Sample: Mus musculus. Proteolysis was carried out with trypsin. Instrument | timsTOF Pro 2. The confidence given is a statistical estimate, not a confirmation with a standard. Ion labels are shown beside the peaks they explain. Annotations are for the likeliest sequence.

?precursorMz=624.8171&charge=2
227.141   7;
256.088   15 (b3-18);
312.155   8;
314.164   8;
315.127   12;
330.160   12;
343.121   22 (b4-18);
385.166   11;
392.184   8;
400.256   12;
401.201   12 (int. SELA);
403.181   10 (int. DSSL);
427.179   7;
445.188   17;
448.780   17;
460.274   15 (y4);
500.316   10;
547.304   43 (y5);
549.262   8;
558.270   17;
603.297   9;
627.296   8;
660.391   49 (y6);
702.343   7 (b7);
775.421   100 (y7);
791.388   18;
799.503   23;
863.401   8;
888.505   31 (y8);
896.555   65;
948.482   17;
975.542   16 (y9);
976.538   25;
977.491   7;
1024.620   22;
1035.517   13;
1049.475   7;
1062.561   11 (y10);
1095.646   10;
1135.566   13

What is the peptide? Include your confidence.
#1 ADSSLDLSELAK [almost certain, 99%]

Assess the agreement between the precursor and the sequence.
Theoretical m/z = 624.8195, thus error = -3.9 ppm.

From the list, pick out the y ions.
y4, y5, y6, y7, y8, y9 and y10.